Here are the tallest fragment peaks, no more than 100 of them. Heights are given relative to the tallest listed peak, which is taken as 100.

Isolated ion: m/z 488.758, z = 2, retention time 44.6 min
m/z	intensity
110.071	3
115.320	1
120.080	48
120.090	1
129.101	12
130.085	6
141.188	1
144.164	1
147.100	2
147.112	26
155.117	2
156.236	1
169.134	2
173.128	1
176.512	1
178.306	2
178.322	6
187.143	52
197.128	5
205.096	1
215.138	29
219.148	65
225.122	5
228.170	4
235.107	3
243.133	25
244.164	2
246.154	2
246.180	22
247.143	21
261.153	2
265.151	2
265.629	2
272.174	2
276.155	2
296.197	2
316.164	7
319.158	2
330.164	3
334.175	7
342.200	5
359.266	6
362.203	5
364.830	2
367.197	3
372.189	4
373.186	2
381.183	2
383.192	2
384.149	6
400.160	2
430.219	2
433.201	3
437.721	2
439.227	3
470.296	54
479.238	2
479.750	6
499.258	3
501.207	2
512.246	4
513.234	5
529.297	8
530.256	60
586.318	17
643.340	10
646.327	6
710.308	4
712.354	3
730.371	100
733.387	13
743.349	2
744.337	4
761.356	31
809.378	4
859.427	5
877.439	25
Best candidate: VFSLPNGDK
How sure: 0.99
Mods: none
Calculated monoisotopic mass: 975.5025 Da
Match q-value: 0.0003
Annotation:
ion	m/z
y1+	147.11
y3+	319.16
y4+	433.20
y5+	530.26
y5++	265.63
y6+	643.34
y7+	730.37
y8+	877.44
y8++	439.23
b2+	247.14
b3+	334.18
y1-H2O+	129.10
y1-NH3+	130.09
y5-H2O+	512.25
y5-NH3+	513.23
y7-H2O+	712.35
y8-H2O+	859.43
y8-H2O++	430.22
b3-H2O+	316.16
a2+	219.15
prec-H2O++	479.75
int(FS)	235.11
int(PNGD)	384.15
imm(F)	120.08

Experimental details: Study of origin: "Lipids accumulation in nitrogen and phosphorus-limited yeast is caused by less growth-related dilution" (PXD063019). Species in the dataset: Yarrowia lipolytica and Rhodotorula toruloides. Conditions of this sample: strain: IFO0880; material: cells; method: label-free data-dependent acquisition, Orbitrap Fusion Lumos. The protease used was trypsin. MS/MS fragmentation: HCD.